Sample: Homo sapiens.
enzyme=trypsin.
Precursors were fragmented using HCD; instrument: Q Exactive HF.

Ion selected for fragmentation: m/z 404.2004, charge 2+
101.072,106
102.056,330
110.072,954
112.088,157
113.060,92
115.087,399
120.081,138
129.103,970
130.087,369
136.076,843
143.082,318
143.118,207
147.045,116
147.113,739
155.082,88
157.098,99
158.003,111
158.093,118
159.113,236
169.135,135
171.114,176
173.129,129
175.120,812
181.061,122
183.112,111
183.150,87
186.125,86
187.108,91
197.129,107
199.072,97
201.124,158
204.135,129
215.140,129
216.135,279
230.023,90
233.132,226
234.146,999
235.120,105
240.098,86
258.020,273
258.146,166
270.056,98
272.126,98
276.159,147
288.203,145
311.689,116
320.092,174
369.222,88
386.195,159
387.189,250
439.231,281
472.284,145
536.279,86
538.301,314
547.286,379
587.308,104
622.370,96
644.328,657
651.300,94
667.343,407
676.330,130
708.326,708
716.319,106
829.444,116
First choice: VGDM[Oxidation]LEK
Match confidence: 99%
Modified residues: oxidation on M4
Chemical formula: C33H58N8O13S
Precursor mass error: +2.3 ppm
Matched intensity: 30%
Bonds covered: 5 of 6
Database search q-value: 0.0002
Source protein: PCI domain-containing protein 2 (PCID2, Q5JVF3)
Fragment ions:
imm. E: 102.056
a2: 129.103
y1-NH3: 130.087
y1: 147.113
b2: 157.098
y2-H2O: 258.146
b3: 272.126
y2: 276.159
internal GDM[Oxidation]: 320.092
y4: 536.279
y5-CH4SO: 587.308
y6-CH4SO: 644.328
y5: 651.300
y6: 708.326